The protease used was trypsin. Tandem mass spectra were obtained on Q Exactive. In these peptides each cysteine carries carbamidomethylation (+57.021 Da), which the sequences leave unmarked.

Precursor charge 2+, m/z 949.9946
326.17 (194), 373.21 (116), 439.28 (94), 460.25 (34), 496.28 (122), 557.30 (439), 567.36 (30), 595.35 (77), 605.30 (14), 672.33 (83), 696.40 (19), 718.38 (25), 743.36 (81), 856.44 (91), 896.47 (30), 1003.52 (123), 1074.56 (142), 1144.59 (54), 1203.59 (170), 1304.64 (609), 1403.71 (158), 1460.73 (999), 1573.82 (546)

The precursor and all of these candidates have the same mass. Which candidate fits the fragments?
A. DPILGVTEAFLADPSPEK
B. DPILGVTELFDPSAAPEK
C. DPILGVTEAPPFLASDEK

(A)
Count of matched b and y ions: 18 for A, 11 for B and 12 for C.

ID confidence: confident, 99%
Marked peaks:
| m/z | ion |
|---|---|
| 373.21 | y3 +PEK |
| 460.25 | y4 +S |
| 557.30 | y5 +P |
| 672.33 | y6 +D |
| 743.36 | y7 +A |
| 856.44 | y8 +L |
| 1003.52 | y9 +F |
| 1074.56 | y10 +A |
| 1203.59 | y11 +E |
| 1304.64 | y12 +T |
| 1403.71 | y13 +V |
| 1460.73 | y14 +G |
| 1573.82 | y15 +L |
| 326.17 | b3 +DPI |
| 496.28 | b5 +LG |
| 595.35 | b6 +V |
| 696.40 | b7 +T |
| 896.47 | b9 +EA |
| 567.36 | a6 |